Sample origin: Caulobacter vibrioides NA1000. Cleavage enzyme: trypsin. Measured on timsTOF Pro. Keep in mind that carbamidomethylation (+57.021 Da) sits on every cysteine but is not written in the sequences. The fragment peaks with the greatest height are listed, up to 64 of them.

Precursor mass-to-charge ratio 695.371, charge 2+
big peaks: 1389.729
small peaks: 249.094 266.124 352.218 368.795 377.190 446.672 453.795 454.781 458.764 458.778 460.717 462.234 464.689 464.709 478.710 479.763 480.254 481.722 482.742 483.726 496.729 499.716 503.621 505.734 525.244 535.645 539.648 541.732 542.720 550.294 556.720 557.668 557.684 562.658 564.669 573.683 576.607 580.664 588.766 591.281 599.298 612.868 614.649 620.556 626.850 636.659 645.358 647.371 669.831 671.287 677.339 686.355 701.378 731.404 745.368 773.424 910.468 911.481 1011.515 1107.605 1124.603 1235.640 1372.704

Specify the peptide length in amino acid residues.
It contains 13 residues.

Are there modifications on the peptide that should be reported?
No modification to report.

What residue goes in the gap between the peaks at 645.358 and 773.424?
The distance between the peaks is 128.066, which fits the residue mass of glutamine (Q), 128.059.

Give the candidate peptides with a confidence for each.
HQLTHQVAAASAR
Posterior probability: 99%
Runners-up: none close

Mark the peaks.
249.094 -> b2-NH3, 266.124 -> b2, 462.234 -> b4-H2O, 480.254 -> b4, 599.298 -> b5-H2O, 626.850 -> y12++, 645.358 -> y7, 686.355 -> precursor-H2O++, 745.368 -> b6, 773.424 -> y8, 910.468 -> y9, 1011.515 -> y10, 1107.605 -> y11-NH3, 1124.603 -> y11, 1235.640 -> y12-NH3, 1389.729 -> precursor

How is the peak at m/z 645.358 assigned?
At m/z 645.358 the ion is y7, which denotes the last 7 residues (VAAASAR), charge 1+.